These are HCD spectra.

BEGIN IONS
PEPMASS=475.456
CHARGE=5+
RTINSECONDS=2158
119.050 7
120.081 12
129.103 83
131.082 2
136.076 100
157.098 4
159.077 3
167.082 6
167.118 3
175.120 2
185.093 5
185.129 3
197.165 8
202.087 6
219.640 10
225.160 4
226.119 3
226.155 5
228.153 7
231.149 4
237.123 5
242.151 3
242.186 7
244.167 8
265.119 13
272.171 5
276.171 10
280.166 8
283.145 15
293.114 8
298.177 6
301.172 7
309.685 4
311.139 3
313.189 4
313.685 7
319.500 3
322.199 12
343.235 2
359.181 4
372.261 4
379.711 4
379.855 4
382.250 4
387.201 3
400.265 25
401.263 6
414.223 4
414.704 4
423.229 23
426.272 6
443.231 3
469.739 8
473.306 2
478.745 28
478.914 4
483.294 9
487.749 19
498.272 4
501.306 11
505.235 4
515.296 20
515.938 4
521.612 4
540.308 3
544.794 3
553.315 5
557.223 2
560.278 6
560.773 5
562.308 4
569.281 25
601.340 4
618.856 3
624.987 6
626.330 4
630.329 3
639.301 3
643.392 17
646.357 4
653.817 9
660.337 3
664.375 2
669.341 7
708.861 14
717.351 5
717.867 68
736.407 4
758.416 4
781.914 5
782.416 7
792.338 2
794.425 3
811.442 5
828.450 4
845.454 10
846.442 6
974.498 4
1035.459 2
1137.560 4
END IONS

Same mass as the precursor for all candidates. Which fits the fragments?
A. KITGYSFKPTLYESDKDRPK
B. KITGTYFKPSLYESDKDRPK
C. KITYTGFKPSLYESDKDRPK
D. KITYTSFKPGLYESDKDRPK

KITGTYFKPSLYESDKDRPK, listed as B. Compare the matched b and y ions: 18 for A, 27 for B, 25 for C and 18 for D.

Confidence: high, 99%
Peak annotations: 120.081 is imm(F), 129.103 is y1-H2O, 131.082 is internal TG-CO, 136.076 is imm(Y), 157.098 is internal PS-CO, 159.077 is internal TG, 167.082 is internal PS-H2O, 185.093 is internal PS, 225.160 is b2-NH3, 226.155 is y2-H2O, 237.123 is internal TY-CO, 242.151 is b5-H2O²⁺, 242.186 is b2, 244.167 is y2, 265.119 is internal TY, 276.171 is internal FK, 280.166 is internal PSL-H2O, 283.145 is internal YF-CO, 293.114 is internal YE, 298.177 is internal PSL, 311.139 is internal YF, 313.189 is y5-H2O²⁺, 313.685 is y5-NH3²⁺, 322.199 is y5²⁺, 343.235 is b3, 379.711 is y6²⁺, 379.855 is y9³⁺, 382.250 is b4-H2O, 400.265 is y3, 414.223 is y7-H2O²⁺, 423.229 is y7²⁺, 426.272 is internal KPSL, 478.745 is y8-H2O²⁺, 478.914 is y12³⁺, 483.294 is b5-H2O, 487.749 is y8²⁺, 498.272 is y4-NH3, 501.306 is b5, 515.296 is y4, 521.612 is y13³⁺, 553.315 is b10-H2O²⁺, 560.278 is y9-H2O²⁺, 560.773 is y9-NH3²⁺, 562.308 is b10²⁺, 569.281 is y9²⁺, 618.856 is b11²⁺, 624.987 is y15³⁺, 643.392 is y5, 646.357 is b6-H2O, 660.337 is y11-H2O²⁺, 664.375 is b6, 669.341 is y11²⁺, 708.861 is y12-H2O²⁺, 717.867 is y12²⁺, 758.416 is y6, 781.914 is y13²⁺, 782.416 is y13²⁺+i, 811.442 is b7, 845.454 is y7, 846.442 is y14-H2O²⁺, 974.498 is y8, 1137.560 is y9